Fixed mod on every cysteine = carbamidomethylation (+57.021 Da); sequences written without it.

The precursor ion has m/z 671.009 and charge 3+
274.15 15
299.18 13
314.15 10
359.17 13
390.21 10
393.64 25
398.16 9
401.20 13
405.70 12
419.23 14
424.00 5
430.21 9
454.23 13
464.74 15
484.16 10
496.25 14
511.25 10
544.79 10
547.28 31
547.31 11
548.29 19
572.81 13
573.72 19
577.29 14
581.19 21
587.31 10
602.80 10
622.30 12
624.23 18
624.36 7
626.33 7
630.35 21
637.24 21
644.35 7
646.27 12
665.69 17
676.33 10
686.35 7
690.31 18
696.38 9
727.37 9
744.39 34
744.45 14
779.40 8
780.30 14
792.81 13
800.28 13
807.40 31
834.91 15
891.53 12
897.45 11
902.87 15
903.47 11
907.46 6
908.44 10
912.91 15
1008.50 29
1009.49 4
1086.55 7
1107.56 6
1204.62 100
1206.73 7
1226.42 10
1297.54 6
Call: VAFTQPYPVTYNDPALSK
ID confidence: confident
Mods: none
Chemical formula: C94H139N21O28
Calculated mass: 2010.0098 Da
Bonds covered: 9 of 17
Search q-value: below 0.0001
Precursor neutral mass: 2010.005 Da
Interpreted peaks: 1204.62 is y11; 744.39 is y7; 807.40 is b7; 547.28 is b5; 1008.50 is y9; 630.35 is y6; 690.31 is internal-PVTYND; 419.23 is b4; 496.25 is y9-NH3++; 454.23 is y8++; 398.16 is internal-NDPA; 727.37 is y7-NH3; 626.33 is b6-H2O; 644.35 is b6; 1086.55 is b10-H2O; 1107.56 is y10; 907.46 is y8

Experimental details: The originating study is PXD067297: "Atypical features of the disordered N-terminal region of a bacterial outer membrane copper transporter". Material from Caulobacter vibrioides NA1000 was analysed. Conditions of this sample: strain: NA1000; medium: PYE. Peptides were produced with trypsin as the protease. Measured on timsTOF Pro.